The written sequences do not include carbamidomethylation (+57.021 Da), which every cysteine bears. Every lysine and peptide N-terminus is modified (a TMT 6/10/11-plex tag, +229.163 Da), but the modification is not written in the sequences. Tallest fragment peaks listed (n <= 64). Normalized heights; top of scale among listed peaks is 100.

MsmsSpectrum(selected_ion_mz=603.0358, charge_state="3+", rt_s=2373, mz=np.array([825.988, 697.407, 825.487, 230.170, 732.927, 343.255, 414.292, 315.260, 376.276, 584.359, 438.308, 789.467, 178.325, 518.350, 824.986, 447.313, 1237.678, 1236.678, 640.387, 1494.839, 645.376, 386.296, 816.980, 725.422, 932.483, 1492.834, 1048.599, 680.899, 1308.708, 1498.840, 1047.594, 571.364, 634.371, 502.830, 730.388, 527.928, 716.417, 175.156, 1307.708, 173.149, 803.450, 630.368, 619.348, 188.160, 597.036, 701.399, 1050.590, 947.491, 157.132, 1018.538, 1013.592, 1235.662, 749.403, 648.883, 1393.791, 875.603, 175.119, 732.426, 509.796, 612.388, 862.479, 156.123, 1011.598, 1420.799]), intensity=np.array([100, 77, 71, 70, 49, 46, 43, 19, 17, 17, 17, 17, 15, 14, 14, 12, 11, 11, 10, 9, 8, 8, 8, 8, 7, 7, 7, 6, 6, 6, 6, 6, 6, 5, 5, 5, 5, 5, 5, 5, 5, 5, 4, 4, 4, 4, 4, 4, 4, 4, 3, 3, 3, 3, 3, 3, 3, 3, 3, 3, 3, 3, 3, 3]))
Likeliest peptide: LAPEYEKAAK
Est. probability: 99%
Modifications: only the fixed ones
Molecular formula: C75[13C]12H142N15[15N]3O22
Precursor mass error: -0.2 ppm
Matched intensity: 52%
Backbone bonds with an ion: 9 of 9
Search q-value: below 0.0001
Protein match: Protein disulfide-isomerase A4 (PDIA4, P13667)
Location: 212-221
Neutral mass: 1806.086 Da
Peak labels: cleaved tag at 230.170, a1 at 315.260, b1 at 343.255, y1 at 376.276, a2 at 386.296, b2 at 414.292, y4²⁺ at 438.308, y2 at 447.313, y5²⁺ at 502.830, y3 at 518.350, y6²⁺ at 584.359, p-H2O³⁺ at 597.036, a4 at 612.388, b4 at 640.387, b7²⁺ at 645.376, y7²⁺ at 648.883, b8²⁺ at 680.899, y8²⁺ at 697.407, b9²⁺ at 716.417, y9²⁺ at 732.927, b5 at 803.450, y4 at 875.603

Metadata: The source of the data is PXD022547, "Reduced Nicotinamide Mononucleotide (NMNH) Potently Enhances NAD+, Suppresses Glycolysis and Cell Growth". Source organism: Homo sapiens. Protein cleavage by trypsin. Instrument and fragmentation method: Orbitrap Fusion Lumos, HCD.